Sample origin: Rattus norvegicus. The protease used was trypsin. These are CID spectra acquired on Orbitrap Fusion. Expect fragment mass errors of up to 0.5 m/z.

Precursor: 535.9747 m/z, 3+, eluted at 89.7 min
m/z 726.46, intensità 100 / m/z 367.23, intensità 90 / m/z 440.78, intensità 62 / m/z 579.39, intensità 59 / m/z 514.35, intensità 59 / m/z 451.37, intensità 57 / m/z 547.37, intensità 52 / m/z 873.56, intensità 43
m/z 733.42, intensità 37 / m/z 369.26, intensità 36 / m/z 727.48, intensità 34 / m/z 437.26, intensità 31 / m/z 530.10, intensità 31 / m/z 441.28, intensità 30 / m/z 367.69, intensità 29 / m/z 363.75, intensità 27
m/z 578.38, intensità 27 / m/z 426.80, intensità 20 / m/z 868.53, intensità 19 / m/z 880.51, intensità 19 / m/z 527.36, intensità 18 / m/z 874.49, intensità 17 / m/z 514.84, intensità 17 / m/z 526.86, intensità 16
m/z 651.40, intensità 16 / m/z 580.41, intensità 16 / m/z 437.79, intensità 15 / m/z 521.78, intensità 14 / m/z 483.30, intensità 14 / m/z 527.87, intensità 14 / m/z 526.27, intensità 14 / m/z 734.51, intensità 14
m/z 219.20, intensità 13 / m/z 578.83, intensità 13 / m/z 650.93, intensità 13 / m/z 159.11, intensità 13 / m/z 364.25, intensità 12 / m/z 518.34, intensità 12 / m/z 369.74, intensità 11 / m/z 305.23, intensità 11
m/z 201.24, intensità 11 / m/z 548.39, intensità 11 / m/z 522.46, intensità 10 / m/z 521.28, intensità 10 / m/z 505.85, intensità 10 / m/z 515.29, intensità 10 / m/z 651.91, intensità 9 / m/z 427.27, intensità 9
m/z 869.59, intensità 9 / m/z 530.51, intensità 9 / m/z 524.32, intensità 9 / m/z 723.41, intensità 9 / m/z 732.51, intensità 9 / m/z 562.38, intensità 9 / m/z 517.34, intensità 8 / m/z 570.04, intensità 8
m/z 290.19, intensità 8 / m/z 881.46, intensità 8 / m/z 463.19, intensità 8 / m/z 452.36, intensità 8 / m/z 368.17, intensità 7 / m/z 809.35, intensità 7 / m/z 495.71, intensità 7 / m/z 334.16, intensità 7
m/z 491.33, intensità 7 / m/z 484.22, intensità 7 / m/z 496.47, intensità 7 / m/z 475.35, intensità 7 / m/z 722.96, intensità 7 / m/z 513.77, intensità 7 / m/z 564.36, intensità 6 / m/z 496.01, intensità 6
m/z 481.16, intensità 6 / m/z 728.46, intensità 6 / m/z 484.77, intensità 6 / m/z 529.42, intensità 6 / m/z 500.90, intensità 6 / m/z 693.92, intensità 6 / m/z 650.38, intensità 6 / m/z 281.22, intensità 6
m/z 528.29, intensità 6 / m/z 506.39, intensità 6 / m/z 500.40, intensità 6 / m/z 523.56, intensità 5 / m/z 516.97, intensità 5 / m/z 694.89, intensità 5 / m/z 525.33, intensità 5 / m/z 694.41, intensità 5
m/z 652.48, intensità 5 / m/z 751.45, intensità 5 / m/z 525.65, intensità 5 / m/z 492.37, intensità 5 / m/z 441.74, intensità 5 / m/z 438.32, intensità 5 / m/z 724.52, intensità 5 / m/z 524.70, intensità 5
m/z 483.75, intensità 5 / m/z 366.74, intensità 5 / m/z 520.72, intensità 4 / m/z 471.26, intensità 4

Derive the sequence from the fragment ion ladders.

Precursor (3+) at m/z 535.9747: neutral mass 1604.902 Da.

From the C-terminus, the y series, with water plus one proton (19.018) as its origin:
y1 451.37: +432.35 = K(+304.21)
y2 579.39: +128.02 = Q
y3 726.46: +147.07 = F
y4 873.56: +147.10 = F
Last y ion to MH+: 732.35 = a gap of unknown composition

Beginning at a proton (1.007), read the b ions from the N-terminus:
b2 547.37: +546.36 = a gap that could be K(+304.21) + N
b3 733.42: +186.05 = W
b4 880.51: +147.09 = F
Delta mass, final b ion to full peptide (MH+ minus water): 707.39 = a gap of unknown composition

Partial sequence: <gap 546.36>WFFQK[iTRAQ8plex].

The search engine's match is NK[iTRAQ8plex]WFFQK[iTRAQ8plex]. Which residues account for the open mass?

- NK[iTRAQ8plex]: calculated 546.343, observed 546.36
Whole peptide: calculated 1604.929 Da, measured 1604.902.

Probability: 95%
Interpreted peaks: 451.37 is y1, 579.39 is y2, 290.19 is y2++, 726.46 is y3, 363.75 is y3++, 873.56 is y4, 437.26 is y4++, 530.51 is y5++, 547.37 is b2, 733.42 is b3, 367.23 is b3++, 880.51 is b4, 440.78 is b4++, 514.35 is b5++, 578.38 is b6++, 562.38 is y2-NH3, 159.11 is W immonium, 452.36 is y1 iso1, 548.39 is b2 iso1, 580.41 is y2 iso1, 727.48 is y3 iso1, 734.51 is b3 iso1, 874.49 is y4 iso1, 881.46 is b4 iso1